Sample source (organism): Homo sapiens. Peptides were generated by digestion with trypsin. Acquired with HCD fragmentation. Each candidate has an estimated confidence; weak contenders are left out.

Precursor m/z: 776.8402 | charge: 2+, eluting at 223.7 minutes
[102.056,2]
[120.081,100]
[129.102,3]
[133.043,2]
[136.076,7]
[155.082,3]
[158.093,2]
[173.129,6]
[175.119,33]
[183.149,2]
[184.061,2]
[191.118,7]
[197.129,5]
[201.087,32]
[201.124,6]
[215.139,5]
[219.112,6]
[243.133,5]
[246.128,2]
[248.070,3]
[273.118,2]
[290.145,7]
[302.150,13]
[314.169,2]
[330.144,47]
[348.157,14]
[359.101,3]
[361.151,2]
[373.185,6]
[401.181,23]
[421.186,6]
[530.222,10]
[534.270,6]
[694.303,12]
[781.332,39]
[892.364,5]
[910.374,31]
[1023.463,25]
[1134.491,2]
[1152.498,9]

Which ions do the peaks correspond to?
y1 +R	175.119
y2 +D	290.145
y3 +M	421.186
y4 +L	534.270
y5 +C[+57.0215]	694.303
y6 +S	781.332
y7 +E	910.374
y8 +L	1023.463
y9 +E	1152.498
b3 +[-17.0265]-QAF	330.144
b4 +A	401.181
b5 +E	530.222
y1-17	158.093
y2-17	273.118
y7-18	892.364
y9-18	1134.491
a2	155.082
a3	302.150
a4	373.185
int(AF-28)	191.118
int(AE)	201.087
int(EL-28)	215.139
int(AF)	219.112
int(EL)	243.133
int(SC[+57.0215])	248.070
int(AEL)	314.169
int(FAE)	348.157
int(SC[+57.0215]L)	361.151
Imm-E	102.056
Imm-F	120.081
Imm-C(cam)	133.043

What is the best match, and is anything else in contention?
{"[-17.0265]-QAFAELESC[+57.0215]LMDR": "high"}

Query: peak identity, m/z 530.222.
The signal at m/z 530.222 is annotated b5: the first 5 residues (QAFAE), charge 1+.

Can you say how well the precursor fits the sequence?
Calculated m/z: 776.8422; error: -2.5 ppm.

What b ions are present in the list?
b3, b4 and b5.